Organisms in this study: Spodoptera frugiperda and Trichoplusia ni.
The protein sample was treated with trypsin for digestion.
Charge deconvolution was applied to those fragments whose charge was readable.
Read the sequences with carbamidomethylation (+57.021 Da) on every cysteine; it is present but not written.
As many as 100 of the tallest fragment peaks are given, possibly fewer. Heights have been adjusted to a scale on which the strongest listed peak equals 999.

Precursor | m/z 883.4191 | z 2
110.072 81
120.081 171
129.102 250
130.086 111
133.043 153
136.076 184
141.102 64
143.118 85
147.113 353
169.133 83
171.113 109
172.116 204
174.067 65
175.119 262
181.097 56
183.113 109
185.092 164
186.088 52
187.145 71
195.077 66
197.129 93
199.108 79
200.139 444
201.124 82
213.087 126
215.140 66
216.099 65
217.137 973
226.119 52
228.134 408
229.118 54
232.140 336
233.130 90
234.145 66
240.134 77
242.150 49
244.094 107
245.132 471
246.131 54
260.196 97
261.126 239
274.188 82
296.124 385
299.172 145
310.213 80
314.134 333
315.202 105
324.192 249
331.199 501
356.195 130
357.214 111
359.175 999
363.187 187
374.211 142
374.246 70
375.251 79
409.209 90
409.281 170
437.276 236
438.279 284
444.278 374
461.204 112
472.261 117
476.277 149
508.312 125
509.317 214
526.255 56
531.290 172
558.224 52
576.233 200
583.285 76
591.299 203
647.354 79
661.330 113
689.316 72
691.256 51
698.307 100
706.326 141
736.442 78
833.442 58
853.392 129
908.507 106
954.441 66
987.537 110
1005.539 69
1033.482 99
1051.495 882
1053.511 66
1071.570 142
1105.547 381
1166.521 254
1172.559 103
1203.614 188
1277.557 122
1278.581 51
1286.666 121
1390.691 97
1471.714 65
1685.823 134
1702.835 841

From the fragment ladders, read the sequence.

Charge 2+ and m/z 883.4191 put the neutral mass of the precursor at 1764.824 Da.

Start at 19.018 (water plus a proton) and follow the y series from the C-terminus:
y1 147.113: +128.095 = K
y3 363.187: +216.074 = tentatively D + T, or E + S, order unknown
y4 476.277: +113.090 = L/I
y5 591.299: +115.022 = D
y6 706.326: +115.027 = D
y7 853.392: +147.066 = F
y8 954.441: +101.049 = T
y9 1051.495: +97.054 = P
y10 1166.521: +115.026 = D
From: last y ion; to: whole peptide (MH+); difference: 599.31 = an open gap

The b series goes from the N-terminus, and its starting value is a proton (1.007):
b2 245.132: +244.125 = tentatively F + P, or L/I + M, order unknown
b3 359.175: +114.043 = N
b4 472.261: +113.086 = L/I

The complement of y 1166.521 lies 128.06 from b 472.261: Q

Sequence with mass gaps: [gap 244.125]NLQDPTFDDL[gap 216.074]K. Each L may be isoleucine.

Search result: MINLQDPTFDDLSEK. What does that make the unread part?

- MI: calculated 244.125, observed 244.125
- SE: calculated 216.075, observed 216.074
Peptide mass: 1764.824 Da (calculated).

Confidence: 99%
Identified fragments: 120.081 F immonium, 129.102 y1-H2O, 130.086 y1-NH3, 147.113 y1, 217.137 a2, 245.132 b2, 296.124 internal DPT-H2O, 314.134 internal DPT, 356.195 internal NLQ, 359.175 b3, 363.187 y3, 461.204 internal DPTF, 472.261 b4, 476.277 y4, 526.255 y9++, 576.233 internal PTFDD, 591.299 y5, 689.316 internal PTFDDL, 706.326 y6, 853.392 y7, 954.441 y8, 1033.482 y9-H2O, 1051.495 y9, 1166.521 y10, 1277.557 y11-NH3